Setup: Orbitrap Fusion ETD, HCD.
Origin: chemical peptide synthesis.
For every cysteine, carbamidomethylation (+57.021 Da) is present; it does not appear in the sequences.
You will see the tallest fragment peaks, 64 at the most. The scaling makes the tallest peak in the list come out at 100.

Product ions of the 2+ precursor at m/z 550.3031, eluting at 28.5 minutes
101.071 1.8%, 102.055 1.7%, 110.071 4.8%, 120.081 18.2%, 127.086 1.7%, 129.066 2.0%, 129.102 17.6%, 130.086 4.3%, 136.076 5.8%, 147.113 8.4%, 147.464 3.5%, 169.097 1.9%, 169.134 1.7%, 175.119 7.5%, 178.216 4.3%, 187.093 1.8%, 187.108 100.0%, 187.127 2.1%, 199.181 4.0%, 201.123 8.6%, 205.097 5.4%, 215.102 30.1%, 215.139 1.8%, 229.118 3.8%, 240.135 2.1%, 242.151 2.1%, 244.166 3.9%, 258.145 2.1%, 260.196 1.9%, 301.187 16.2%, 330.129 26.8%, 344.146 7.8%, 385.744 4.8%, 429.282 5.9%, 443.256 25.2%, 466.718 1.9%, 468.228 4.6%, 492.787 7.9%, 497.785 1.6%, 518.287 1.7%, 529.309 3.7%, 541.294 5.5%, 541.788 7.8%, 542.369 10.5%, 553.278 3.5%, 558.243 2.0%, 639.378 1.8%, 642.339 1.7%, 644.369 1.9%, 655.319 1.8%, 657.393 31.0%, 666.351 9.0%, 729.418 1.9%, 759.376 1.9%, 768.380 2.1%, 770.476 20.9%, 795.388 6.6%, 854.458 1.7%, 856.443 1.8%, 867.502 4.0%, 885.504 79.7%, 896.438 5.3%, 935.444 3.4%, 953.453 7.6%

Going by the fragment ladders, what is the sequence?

The precursor appears at m/z 550.3031 with charge 2+; its neutral mass is 1098.592 Da.

y series from the C-terminal end, starting value H2O + H+ (19.018):
y1 147.113: +128.095 = K
y2 244.166: +97.053 = P
y3 301.187: +57.021 = G
y4 429.282: +128.095 = K
y5 542.369: +113.087 = L/I
y6 657.393: +115.024 = D
y7 770.476: +113.083 = L/I
y8 885.504: +115.028 = D
From the final y ion to the whole peptide (MH+): 214.09 = tentatively D + V, order unknown

b ions, from the N-terminus, starting at a proton (1.007):
b2 215.102: +214.095 = tentatively D + V, order unknown
b3 330.129: +115.027 = D
b5 558.243: +228.114 = tentatively D + L/I, or E + V, order unknown
b(n) 856.443: +298.200 = an unread stretch
Final b -> MH+ less water: 225.15 = tentatively K + P, order unknown

What the steps support is (214.095 Da)DLDLKGPK; they leave the rest open. Each L may be isoleucine.

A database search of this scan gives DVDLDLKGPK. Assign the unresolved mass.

Gap 214.095 -> DV (214.095)
Its calculated mass is 1098.592 Da, and the precursor gives 1098.592.

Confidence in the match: 0.99
Annotation: 129.102 [y1-H2O], 130.086 [y1-NH3], 147.113 [y1], 187.108 [a2], 201.123 [int(DL-CO)], 215.102 [b2], 229.118 [int(DL)], 244.166 [y2], 301.187 [y3], 330.129 [b3], 344.146 [int(DLD)], 385.744 [y7 2+], 429.282 [y4], 443.256 [y8 2+], 492.787 [y9 2+], 541.294 [precursor-H2O 2+], 541.788 [precursor-NH3 2+], 542.369 [y5], 558.243 [b5], 639.378 [y6-H2O], 657.393 [y6], 770.476 [y7], 856.443 [b8], 867.502 [y8-H2O], 885.504 [y8]